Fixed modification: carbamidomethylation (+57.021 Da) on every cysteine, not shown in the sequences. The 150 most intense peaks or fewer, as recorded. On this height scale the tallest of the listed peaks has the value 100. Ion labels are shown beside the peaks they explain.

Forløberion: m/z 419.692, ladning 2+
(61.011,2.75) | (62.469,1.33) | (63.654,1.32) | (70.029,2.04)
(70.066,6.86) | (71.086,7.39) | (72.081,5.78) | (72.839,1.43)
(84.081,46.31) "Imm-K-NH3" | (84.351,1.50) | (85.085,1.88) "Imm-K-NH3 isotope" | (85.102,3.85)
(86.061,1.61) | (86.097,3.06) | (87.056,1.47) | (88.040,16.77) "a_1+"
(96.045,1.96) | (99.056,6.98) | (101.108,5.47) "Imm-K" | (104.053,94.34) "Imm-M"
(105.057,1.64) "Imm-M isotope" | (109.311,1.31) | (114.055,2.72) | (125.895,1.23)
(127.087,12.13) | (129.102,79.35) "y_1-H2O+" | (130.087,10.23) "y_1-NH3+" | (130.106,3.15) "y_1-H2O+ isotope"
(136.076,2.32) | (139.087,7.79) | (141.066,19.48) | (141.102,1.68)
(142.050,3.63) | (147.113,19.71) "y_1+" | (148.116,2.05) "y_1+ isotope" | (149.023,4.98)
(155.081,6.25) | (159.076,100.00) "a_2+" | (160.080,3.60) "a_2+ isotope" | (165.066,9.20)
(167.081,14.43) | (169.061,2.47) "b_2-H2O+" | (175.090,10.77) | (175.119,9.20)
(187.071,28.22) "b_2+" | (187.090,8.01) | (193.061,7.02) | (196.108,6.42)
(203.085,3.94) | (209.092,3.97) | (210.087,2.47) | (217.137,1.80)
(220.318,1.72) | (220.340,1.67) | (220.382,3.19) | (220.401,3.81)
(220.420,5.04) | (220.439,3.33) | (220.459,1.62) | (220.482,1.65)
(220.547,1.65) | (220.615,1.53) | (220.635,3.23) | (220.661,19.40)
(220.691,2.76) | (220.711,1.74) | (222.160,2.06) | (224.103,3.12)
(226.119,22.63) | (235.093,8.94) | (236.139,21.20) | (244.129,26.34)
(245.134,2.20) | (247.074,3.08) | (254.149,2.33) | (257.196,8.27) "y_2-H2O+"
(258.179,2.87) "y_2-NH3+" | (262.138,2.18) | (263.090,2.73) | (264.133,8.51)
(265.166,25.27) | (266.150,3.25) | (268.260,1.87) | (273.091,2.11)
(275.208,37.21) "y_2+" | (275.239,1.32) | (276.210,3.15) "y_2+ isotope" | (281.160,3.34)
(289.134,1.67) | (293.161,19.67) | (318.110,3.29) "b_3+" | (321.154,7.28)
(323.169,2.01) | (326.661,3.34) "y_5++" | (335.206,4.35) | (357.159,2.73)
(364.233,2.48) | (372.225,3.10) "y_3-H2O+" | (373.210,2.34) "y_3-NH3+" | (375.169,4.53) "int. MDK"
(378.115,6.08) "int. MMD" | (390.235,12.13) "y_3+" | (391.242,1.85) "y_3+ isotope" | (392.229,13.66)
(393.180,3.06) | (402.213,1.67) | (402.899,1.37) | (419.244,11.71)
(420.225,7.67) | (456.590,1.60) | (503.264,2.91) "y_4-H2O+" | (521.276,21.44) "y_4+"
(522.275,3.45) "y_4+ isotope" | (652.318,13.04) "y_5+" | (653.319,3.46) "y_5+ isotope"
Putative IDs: {"DAMMDKK": 0.99}
Mods: none
Formula: C33H59N9O12S2
Calculated monoisotopic mass: 837.3725 Da
Explained intensity: 54%
Cleavages seen: 5 of 6
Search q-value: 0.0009
Observed mass: 837.369 Da
Order taken from the database: D1-A2

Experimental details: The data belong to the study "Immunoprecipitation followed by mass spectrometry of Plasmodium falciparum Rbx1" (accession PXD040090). The analysed material came from Plasmodium falciparum 3D7. Digestion enzyme: trypsin. The fragmentation method was HCD, and the measurements were made on Q Exactive HF.